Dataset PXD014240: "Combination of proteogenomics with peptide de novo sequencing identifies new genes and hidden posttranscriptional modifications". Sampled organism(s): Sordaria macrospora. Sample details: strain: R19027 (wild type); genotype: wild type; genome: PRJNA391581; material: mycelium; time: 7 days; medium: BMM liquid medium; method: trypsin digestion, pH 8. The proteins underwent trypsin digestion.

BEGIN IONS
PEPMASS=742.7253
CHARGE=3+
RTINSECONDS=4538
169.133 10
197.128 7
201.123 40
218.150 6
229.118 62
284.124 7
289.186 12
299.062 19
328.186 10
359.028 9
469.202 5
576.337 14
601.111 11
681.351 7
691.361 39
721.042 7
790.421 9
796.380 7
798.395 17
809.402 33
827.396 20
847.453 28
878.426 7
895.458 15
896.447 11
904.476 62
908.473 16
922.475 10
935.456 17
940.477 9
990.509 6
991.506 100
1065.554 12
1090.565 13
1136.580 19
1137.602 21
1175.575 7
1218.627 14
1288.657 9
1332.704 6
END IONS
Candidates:
1. DLVGPEGQVLGAVSGGVDSTVAAK: 0.99
Chemical formula: C95H160N26O35
Precursor error: +0.1 ppm
Share of listed intensity explained: 66%
Bonds covered: 15 of 23
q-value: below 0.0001
Species: Sordaria macrospora
Order taken from the database: D1-L2, G4-Q8, S19-V21, A23-K24
Peak annotations: {"a2": 201.123, "y2": 218.150, "b2": 229.118, "int(GPE)": 284.124, "y3": 289.186, "b3": 328.186, "y6": 576.337, "y7": 691.361, "y8": 790.421, "b8": 796.380, "y9": 847.453, "b9-NH3": 878.426, "b9": 895.458, "y10": 904.476, "b10-H2O": 990.509, "y11": 991.506, "b11": 1065.554, "y12": 1090.565, "b12": 1136.580, "y14": 1218.627}